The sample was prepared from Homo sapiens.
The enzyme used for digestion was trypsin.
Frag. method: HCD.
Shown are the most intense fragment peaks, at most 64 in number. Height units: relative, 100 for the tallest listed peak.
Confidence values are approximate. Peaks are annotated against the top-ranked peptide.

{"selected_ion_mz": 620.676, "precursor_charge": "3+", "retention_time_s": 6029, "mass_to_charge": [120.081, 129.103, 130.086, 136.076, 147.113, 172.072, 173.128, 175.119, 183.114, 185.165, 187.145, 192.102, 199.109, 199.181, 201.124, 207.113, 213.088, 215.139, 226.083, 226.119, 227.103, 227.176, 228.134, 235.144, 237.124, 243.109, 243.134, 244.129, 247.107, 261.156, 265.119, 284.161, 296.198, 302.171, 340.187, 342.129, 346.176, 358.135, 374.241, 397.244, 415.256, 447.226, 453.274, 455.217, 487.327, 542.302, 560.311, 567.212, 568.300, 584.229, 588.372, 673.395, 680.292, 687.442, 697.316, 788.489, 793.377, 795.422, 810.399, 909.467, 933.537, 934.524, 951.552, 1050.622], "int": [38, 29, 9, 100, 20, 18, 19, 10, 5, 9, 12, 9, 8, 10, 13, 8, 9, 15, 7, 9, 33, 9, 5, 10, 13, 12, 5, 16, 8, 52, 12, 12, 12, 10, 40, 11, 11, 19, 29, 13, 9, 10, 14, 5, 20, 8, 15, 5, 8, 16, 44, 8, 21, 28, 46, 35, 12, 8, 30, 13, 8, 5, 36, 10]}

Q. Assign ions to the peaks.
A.
129.103	y1-H2O
130.086	y1-NH3
136.076	imm Y
147.113	y1
172.072	b2
173.128	int. TV-CO
183.114	int. TV-H2O
187.145	int. TL-CO
199.109	int. PE-CO
199.181	int. LL-CO
201.124	int. TV
213.088	int. DP
215.139	int. TL
226.083	b3-NH3
227.103	int. PE
227.176	int. LL
228.134	int. IN
237.124	int. YT-CO
243.109	b3
243.134	int. EL
244.129	y2-NH3
247.107	int. YT-H2O
261.156	y2
265.119	int. YT
284.161	int. TVT-H2O
302.171	int. TVT
340.187	int. PEL
342.129	int. DPE
358.135	b4
374.241	y3
415.256	int. TVTL
453.274	int. PELL
455.217	int. DPEL
487.327	y4
584.229	b6
588.372	y5
680.292	b7-NH3
687.442	y6
697.316	b7
788.489	y7
793.377	b8-NH3
810.399	b8
909.467	b9
933.537	y8-H2O
934.524	y8-NH3
951.552	y8
1050.622	y9

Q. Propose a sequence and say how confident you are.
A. NGADPELLVYTVTLINK
Probability correct: 99%

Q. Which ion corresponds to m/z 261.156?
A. The ion y2 accounts for m/z 261.156: the last 2 residues (NK), charge 1+.